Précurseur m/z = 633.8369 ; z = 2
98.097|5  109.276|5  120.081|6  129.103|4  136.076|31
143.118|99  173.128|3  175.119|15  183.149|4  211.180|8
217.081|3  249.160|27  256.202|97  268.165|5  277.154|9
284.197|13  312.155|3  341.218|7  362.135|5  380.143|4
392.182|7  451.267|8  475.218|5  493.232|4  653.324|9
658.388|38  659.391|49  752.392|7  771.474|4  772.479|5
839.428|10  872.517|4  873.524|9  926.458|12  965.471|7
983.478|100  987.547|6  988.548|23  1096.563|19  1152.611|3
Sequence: [Carbamidomethyl]-LLGSSVSDYIR (confidence 75%) or other (confidence 25%)
Observed mass: 1265.659 Da
Peak identities:
175.119 y1+
451.267 y3+
653.324 y5+
752.392 y6+
839.428 y7+
926.458 y8+
983.478 y9+
1096.563 y10+
284.197 b2+
341.218 b3+
965.471 y9-H2O+
143.118 a1+
256.202 a2+
249.160 int(YI-CO)
277.154 int(YI)
392.182 int(DYI)
136.076 Imm-Y

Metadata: Enzymatic digestion was performed using trypsin. Recorded with HCD fragmentation (instrument: Q Exactive).